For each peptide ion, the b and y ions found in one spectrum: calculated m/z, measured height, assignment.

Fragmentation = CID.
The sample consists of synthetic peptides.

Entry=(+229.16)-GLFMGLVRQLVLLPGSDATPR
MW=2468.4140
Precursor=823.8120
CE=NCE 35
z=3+
272.1717,"29" y2
287.1917,"29" b1
323.6614,"15" y6 2+
400.2757,"132" b2
444.2565,"353" y4
457.2405,"29" y9 2+
513.7825,"29" y10 2+
547.3442,"59" b3
552.3335,"118" b8 2+
559.2834,"15" y5
616.3628,"88" b9 2+
619.8588,"29" y12 2+
646.3155,"15" y6
672.9048,"191" b10 2+
678.3846,"59" b4
683.8881,"29" y13 2+
703.3369,"88" y7
722.4390,"455" b11 2+
735.4061,"118" b5
761.9387,"73" y14 2+
778.9810,"808" b12 2+
800.3897,"514" y8
811.4728,"88" y15 2+
835.5231,"573" b13 2+
848.4902,"118" b6
868.0149,"73" y16 2+
884.0494,"29" b14 2+
896.5256,"88" y17 2+
912.5602,"15" b15 2+
913.4738,"88" y9
947.5586,"103" b7
956.0762,"15" b16 2+
962.0458,"73" y18 2+
1013.5897,"999" b17 2+
1026.5579,"118" y10
1035.5801,"147" y19 2+
1049.1083,"73" b18 2+
1092.1221,"44" y20 2+
1099.6321,"118" b19 2+
1125.6262,"44" y11
1148.1584,"118" b20 2+
1238.7103,"29" y12
1344.8024,"15" b10
1366.7689,"29" y13
1443.8707,"15" b11
1556.9548,"29" b12
1670.0388,"88" b13
$$$$

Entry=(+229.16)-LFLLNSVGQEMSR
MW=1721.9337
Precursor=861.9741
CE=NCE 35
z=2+
262.1510,"32" y2
343.2543,"601" b1
393.1915,"215" y3
447.2109,"11" y8 2+
490.3227,"870" b2
504.2324,"32" y9 2+
522.2341,"75" y4
603.4067,"935" b3
650.2927,"86" y5
690.8506,"21" y12 2+
707.3141,"537" y6
716.4908,"709" b4
806.3825,"322" y7
830.5338,"537" b5
893.4146,"505" y8
917.5658,"387" b6
1007.4575,"999" y9
1016.6342,"311" b7
1073.6556,"150" b8
1120.5415,"945" y10
1201.7142,"150" b9
1233.6256,"677" y11
1330.7568,"204" b10
1380.6940,"945" y12
1461.7974,"75" b11
1548.8293,"86" b12
$$$$

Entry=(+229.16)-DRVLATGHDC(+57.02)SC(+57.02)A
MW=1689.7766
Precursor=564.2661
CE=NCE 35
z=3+
250.0856,"148" y2
251.1528,"34" b2 2+
337.1176,"57" y3
345.1971,"34" b1
357.2290,"11" b4 2+
375.1207,"23" y6 2+
392.7476,"45" b5 2+
443.2714,"375" b6 2+
471.7821,"227" b7 2+
497.1483,"91" y4
501.2982,"23" b2
540.3116,"397" b8 2+
546.2159,"45" y10 2+
597.8251,"999" b9 2+
612.1752,"34" y5
673.8006,"23" y12 2+
677.8404,"465" b10 2+
713.4507,"91" b4
721.3564,"568" b11 2+
749.2341,"11" y6
784.4879,"11" b5
801.3717,"23" b12 2+
806.2556,"11" y7
942.5570,"23" b7
$$$$

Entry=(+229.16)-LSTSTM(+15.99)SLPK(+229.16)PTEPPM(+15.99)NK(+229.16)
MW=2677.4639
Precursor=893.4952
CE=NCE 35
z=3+
760.9415,"874" b10 2+
806.9603,"500" y10 2+
831.4596,"624" y5
859.9918,"125" b12 2+
866.4491,"874" b6
924.5131,"999" b13 2+
1066.5652,"250" b8
1095.0835,"250" b16 2+
1158.6027,"250" y8
1168.6157,"125" y17 2+
$$$$

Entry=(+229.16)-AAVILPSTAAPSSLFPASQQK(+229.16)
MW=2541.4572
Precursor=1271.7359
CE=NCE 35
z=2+
372.2444,"130" b2
376.2757,"100" y1
471.3128,"440" b3
504.3343,"70" y2
584.3969,"719" b4
632.3929,"30" y3
697.4810,"999" b5
709.8957,"20" y11 2+
719.4249,"110" y4
745.4142,"20" y12 2+
780.9328,"10" y13 2+
790.4620,"30" y5
794.5338,"40" b6
831.4567,"20" y14 2+
874.9727,"50" y15 2+
881.5658,"100" b7
887.5148,"679" y6
923.4990,"120" y16 2+
980.0411,"90" y17 2+
982.6135,"120" b8
1034.5833,"260" y7
1036.5831,"90" y18 2+
1053.6505,"230" b9
1086.1173,"20" y19 2+
1121.6359,"30" y20 2+
1124.6876,"480" b10
1147.6672,"100" y8
1221.7405,"160" b11
1234.6993,"120" y9
1308.7725,"30" b12
1321.7313,"40" y10
1395.8044,"60" b13
1418.7841,"789" y11
1489.8212,"280" y12
1508.8885,"90" b14
1560.8583,"140" y13
1655.9570,"180" b15
1661.9060,"80" y14
1748.9380,"70" y15
1824.0469,"20" b17
1845.9908,"929" y16
1959.0748,"150" y17
$$$$

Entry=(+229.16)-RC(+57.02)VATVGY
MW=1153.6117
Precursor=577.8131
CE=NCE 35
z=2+
182.0812,"70" y1
239.1026,"130" y2
338.1711,"30" y3
358.7074,"100" b4 2+
386.2713,"70" b1
409.2312,"320" b5 2+
439.2187,"20" y4
458.7654,"779" b6 2+
487.2762,"999" b7 2+
510.2558,"10" y5
546.3019,"100" b2
645.3704,"30" b3
716.4075,"110" b4
817.4552,"150" b5
916.5236,"130" b6
973.5450,"90" b7
$$$$

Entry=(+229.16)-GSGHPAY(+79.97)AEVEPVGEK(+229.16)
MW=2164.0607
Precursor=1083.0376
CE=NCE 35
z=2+
374.2237,"20" b2
376.2757,"200" y1
431.2452,"70" b3
505.3183,"50" y2
525.7340,"40" b8 2+
558.3109,"20" y8 2+
562.3398,"180" y3
568.3041,"320" b4
590.2553,"20" b9 2+
593.8295,"10" y9 2+
661.4082,"50" y4
665.3568,"70" b5
704.3108,"20" b11 2+
715.3443,"40" y10 2+
736.3940,"90" b6
750.8629,"20" y11 2+
758.4610,"719" y5
802.3714,"20" b13 2+
830.8821,"20" b14 2+
887.5035,"220" y6
895.4034,"140" b15 2+
896.4294,"30" y14 2+
939.9454,"50" y15 2+
979.4236,"120" b7
986.5720,"190" y7
1050.4607,"999" b8
1115.6146,"80" y8
1179.5033,"110" b9
1186.6517,"120" y9
1278.5718,"150" b10
1407.6144,"400" b11
1429.6814,"40" y10
1500.7185,"100" y11
1504.6671,"30" b12
1597.7712,"360" y12
1603.7355,"150" b13
1660.7570,"20" b14
1734.8301,"20" y13
1789.7996,"80" b15
1791.8516,"20" y14
$$$$

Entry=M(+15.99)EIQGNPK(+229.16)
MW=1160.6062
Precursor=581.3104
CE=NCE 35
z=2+
277.0853,"116" b2
376.2757,"137" y1
386.7294,"21" y5 2+
390.1693,"252" b3
443.2714,"137" y6 2+
473.3285,"999" y2
507.7927,"42" y7 2+
518.2279,"210" b4
575.2494,"32" b5
587.3714,"32" y3
644.3929,"294" y4
689.2923,"421" b6
772.4515,"389" y5
786.3451,"42" b7
885.5355,"63" y6
$$$$

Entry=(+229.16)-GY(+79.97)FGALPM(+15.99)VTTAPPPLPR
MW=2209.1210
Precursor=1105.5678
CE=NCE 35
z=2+
482.3085,"30" y4
530.2213,"40" b2
579.3613,"70" y5
676.4141,"989" y6
677.2897,"280" b3
734.3112,"50" b4
747.4512,"170" y7
805.3483,"260" b5
848.4988,"80" y8
918.4324,"999" b6
949.5466,"150" y9
1015.4852,"60" b7
1048.6150,"90" y10
1162.5205,"30" b8
1195.6504,"10" y11
1261.5890,"60" b9
1292.7031,"619" y12
1405.7872,"90" y13
1476.8243,"20" y14
1533.8457,"40" y15
1534.7214,"140" b12
1680.9142,"30" y16
1938.9637,"40" b16
$$$$